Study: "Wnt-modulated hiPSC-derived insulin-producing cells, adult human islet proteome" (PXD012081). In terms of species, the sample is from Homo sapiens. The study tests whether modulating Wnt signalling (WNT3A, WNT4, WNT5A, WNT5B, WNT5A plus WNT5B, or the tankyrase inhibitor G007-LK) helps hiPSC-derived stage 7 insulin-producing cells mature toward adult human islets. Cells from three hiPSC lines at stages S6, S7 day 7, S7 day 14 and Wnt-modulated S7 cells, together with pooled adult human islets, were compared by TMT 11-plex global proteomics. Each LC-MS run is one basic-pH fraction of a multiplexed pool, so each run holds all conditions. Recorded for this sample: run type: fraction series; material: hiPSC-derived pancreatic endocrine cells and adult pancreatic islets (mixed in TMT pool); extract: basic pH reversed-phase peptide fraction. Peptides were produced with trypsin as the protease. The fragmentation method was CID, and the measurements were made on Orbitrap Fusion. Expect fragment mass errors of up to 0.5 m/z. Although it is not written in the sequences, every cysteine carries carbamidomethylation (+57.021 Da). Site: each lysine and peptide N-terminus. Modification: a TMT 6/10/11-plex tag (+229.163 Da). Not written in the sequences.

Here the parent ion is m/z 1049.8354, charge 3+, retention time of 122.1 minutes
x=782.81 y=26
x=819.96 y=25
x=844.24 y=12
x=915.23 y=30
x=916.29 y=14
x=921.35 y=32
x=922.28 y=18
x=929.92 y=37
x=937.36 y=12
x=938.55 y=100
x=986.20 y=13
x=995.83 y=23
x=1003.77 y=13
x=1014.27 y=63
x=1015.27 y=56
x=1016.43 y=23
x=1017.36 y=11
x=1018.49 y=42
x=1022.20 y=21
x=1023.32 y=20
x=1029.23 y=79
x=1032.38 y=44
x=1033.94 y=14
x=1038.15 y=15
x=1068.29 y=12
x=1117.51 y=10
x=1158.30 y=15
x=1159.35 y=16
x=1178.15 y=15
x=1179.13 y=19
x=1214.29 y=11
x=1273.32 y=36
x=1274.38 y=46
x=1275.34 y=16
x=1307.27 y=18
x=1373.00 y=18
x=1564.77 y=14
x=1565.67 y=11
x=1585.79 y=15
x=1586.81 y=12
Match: ETPSSLAVGSDPDVGSLQEQGSCVLDDR - probable, 90%
Calculated monoisotopic mass: 3146.4877 Da
Share of listed intensity explained: 23%
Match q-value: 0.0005
Precursor neutral mass: 3146.484 Da
Fragment matches:
844.24 b6
915.23 b7
916.29 b7 isotope
921.35 b17++ or y8
995.83 y18++
1014.27 b8
1158.30 b10
1178.15 y10
1273.32 b11